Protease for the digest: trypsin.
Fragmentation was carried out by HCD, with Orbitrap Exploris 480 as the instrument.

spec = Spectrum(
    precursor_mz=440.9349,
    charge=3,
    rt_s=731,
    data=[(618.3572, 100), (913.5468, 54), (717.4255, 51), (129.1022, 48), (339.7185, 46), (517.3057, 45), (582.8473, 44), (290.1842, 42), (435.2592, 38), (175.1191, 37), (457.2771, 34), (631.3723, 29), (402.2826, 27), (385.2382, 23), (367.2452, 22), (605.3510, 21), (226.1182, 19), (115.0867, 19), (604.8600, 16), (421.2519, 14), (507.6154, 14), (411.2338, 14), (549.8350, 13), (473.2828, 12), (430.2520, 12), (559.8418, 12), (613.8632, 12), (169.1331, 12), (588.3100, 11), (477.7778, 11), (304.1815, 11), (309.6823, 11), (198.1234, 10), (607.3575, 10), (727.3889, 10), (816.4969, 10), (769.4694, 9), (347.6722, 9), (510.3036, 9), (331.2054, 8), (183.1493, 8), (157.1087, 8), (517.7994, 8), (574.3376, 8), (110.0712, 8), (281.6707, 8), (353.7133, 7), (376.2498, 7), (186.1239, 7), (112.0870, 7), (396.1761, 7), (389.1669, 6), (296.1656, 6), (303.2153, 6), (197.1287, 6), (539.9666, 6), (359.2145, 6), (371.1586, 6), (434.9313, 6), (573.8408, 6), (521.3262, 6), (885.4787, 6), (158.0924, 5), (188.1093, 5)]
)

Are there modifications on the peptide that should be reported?
Modifications to report: none.

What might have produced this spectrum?
RPIPIRDGQIR
Estimated confidence: 0.99

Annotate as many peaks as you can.
imm. R-NH3 112.0870
y1-H2O+ 157.1087
y1-NH3+ 158.0924
y1+ 175.1191
b3+ 367.2452
parent-H2O+++ 434.9313
parent-NH3+++ 435.2592
y4+ 473.2828
y8++ 477.7778
b10++ 573.8408
y10-NH3++ 574.3376
y10++ 582.8473
y5+ 588.3100
y6-NH3+ 727.3889